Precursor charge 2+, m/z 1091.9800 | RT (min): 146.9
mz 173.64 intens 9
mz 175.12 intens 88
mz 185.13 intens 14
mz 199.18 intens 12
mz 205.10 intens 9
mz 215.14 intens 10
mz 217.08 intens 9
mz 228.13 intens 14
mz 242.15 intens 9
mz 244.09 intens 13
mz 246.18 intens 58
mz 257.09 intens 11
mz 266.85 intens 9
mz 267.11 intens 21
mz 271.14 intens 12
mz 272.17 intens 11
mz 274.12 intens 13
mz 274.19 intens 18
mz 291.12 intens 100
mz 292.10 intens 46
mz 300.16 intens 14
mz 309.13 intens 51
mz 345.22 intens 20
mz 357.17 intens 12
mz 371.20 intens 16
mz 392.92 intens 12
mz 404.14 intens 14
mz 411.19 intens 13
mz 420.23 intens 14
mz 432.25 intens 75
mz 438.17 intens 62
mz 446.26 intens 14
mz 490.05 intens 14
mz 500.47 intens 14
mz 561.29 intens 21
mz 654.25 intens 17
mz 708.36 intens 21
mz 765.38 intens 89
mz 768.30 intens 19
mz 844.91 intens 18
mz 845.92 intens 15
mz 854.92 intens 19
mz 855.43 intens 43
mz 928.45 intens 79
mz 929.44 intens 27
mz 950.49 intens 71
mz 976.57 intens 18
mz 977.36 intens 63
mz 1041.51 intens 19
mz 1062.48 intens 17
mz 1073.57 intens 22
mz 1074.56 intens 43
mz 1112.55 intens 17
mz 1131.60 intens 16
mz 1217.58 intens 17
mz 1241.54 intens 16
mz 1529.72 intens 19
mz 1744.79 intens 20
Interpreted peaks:
246.18	y2
432.25	y4
561.29	y5
708.36	y6
765.38	y7
928.45	y8
1041.51	y9
1744.79	y15
309.13	b3
438.17	b4
654.25	b6
768.30	b7
291.12	b3-H2O
292.10	b3-NH3
205.10	int GF
217.08	int TD
242.15	int QI
267.11	int HE
Peptide candidates:
#1 GNHETDNMNQIYGFEGEVK with an M+1 precursor, 90%
Mods: none
Formula: C92H136N26O34S
Calculated monoisotopic mass: 2180.9433 Da
Share of listed intensity explained: 47%
Cleavages seen: 11 of 18
Protein's organism: Homo sapiens
Residues the ladder does not order: G1-H3, T5-D6, M8-Q10, G16-E17, V18-K19

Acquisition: Taxonomy: Homo sapiens. Experimental condition: material: eutopic endometrial stromal cells; method: SILAC spike-in standard, Q Exactive LC-MS/MS. Digested with trypsin. The peptide ions were fragmented by HCD.